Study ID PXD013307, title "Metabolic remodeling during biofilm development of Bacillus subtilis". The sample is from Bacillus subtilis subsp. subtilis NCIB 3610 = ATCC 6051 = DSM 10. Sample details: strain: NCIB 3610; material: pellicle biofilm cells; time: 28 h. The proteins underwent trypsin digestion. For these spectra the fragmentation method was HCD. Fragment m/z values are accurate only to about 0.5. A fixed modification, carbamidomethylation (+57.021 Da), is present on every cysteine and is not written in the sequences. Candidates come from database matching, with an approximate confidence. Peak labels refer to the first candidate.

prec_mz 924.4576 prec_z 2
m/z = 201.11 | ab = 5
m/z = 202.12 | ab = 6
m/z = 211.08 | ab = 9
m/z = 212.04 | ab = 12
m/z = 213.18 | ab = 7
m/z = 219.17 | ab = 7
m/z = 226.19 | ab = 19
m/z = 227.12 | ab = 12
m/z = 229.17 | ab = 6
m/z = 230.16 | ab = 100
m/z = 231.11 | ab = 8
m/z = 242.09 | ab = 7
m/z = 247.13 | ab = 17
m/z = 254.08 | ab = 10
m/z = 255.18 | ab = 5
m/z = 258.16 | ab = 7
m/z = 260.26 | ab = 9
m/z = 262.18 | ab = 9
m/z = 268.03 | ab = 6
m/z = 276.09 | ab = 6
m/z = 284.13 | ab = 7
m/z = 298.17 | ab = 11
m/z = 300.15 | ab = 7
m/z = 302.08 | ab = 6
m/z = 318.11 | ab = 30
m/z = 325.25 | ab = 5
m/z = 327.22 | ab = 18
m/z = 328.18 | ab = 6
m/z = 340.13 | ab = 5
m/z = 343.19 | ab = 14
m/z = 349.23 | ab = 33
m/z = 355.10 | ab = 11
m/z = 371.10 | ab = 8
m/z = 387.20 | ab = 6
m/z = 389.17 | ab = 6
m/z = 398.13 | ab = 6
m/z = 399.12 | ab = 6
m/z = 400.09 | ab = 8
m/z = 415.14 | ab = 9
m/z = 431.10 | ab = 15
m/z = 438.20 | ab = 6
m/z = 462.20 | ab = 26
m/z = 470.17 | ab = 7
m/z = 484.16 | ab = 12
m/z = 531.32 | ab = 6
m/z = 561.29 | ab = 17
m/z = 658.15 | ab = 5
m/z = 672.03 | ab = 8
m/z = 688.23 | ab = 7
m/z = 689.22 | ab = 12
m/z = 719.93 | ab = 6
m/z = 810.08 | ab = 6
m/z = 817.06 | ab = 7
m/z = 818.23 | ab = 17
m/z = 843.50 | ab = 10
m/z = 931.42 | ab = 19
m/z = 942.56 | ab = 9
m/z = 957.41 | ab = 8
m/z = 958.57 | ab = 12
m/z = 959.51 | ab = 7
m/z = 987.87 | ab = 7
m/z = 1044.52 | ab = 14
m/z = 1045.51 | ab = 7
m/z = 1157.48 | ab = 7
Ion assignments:
y2 +DK	262.18
y3 +S	349.23
y4 +I	462.20
y5 +V	561.29
y6 +Q	689.22
y7 +E	818.23
y8 +L	931.42
y9 +L	1044.52
y14^2+	810.08
b2 +TQ	230.16
b3 +I	343.19
b4 +G	400.09
b2-H2O	212.04
b3-H2O	325.25
a2	202.12
y9 M+1	1045.51
Top candidate: TQIGEDCLLEQVISDK
Certainty: confident
Elemental formula: C77H130N20O30S
Mass error: +1.3 ppm
Matched intensity: 42%
Protein: Glycogen biosynthesis protein GlgD (glgD, P39124)
Observed mass: 1846.901 Da